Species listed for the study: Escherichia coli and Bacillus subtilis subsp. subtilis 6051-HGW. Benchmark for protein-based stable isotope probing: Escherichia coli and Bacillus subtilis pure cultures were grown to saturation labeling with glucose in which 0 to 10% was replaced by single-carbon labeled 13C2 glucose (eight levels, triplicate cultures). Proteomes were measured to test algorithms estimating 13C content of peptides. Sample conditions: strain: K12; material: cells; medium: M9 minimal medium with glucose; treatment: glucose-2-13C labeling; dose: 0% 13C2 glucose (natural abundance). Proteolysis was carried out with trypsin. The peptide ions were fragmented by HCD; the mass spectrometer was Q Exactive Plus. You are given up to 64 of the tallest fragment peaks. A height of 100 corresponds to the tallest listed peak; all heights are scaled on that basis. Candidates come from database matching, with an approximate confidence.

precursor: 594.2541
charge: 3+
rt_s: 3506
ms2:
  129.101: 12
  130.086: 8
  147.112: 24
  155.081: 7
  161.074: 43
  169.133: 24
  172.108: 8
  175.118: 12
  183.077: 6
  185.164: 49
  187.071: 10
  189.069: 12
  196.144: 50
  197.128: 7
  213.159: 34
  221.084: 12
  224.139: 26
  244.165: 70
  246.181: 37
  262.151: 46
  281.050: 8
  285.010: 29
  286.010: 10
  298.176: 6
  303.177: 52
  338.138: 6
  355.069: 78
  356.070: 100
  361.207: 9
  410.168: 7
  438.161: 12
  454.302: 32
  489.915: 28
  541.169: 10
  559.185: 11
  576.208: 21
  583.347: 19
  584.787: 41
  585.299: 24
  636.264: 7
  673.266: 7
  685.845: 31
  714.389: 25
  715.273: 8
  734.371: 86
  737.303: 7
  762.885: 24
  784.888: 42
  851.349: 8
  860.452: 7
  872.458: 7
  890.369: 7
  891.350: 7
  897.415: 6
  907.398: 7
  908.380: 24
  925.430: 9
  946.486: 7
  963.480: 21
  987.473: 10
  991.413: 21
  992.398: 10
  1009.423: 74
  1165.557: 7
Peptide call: GMGESNPVTGNTC(cam)DN(deam)VK (99%)
Molecular formula: C69H113N21O30S2; Theoretical neutral mass: 1779.7404 Da; Intensity explained: 24%; Backbone bonds with an ion: 11 of 16; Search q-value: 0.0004
Peak assignments:
* 147.112 = y1 +K
* 246.181 = y2 +V
* 361.207 = y3 +N(deam)
* 636.264 = y5 +C(cam)D
* 737.303 = y6 +T
* 851.349 = y7 +N
* 908.380 = y8 +G
* 1009.423 = y9 +T
* 189.069 = b2 +GM
* 576.208 = b6
* 673.266 = b7 +P
* 129.101 = y1-H2O
* 130.086 = y1-NH3
* 890.369 = y8-H2O
* 891.350 = y8-NH3
* 991.413 = y9-H2O
* 992.398 = y9-NH3
* 559.185 = b6-NH3
* 161.074 = a2
* 298.176 = int. PVT